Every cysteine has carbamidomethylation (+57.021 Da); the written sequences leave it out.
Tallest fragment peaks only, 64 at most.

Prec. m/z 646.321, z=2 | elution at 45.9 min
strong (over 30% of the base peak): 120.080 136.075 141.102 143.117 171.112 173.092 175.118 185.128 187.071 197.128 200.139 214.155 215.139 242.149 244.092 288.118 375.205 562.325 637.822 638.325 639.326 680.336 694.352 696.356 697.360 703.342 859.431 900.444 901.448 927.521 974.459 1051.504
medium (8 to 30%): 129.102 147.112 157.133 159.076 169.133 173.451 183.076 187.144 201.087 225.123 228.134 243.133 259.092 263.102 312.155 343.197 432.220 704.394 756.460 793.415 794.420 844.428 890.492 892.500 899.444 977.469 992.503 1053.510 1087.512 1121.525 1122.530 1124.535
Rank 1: VAFDGVVNDPMK, probability 0.99
Modifications: none
Monoisotopic mass: 1290.6278 Da
Share of listed intensity explained: 23%
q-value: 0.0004
Source protein: AsmA family protein YhjG (yhjG, P37645)
Species: Escherichia coli
Measured neutral mass: 1290.627 Da
Matched peaks:
- imm. F, 120.080
- y1-H2O, 129.102
- a2, 143.117
- y1, 147.112
- b2, 171.112
- y3, 375.205
- y6, 703.342
- y8, 859.431
- y9, 974.459
- y10, 1121.525
- y10 13C, 1122.530

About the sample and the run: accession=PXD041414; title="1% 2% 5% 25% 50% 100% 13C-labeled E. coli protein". Species of origin: Escherichia coli. Sample details: material: cells; medium: M9 minimal medium with glucose; extract: TCA-acetone protein extract, FASP tryptic digest; treatment: 13C-glucose labelling; dose: 5% 13C atom abundance. The digest was prepared with trypsin. Spectra were recorded on Orbitrap Fusion using HCD fragmentation.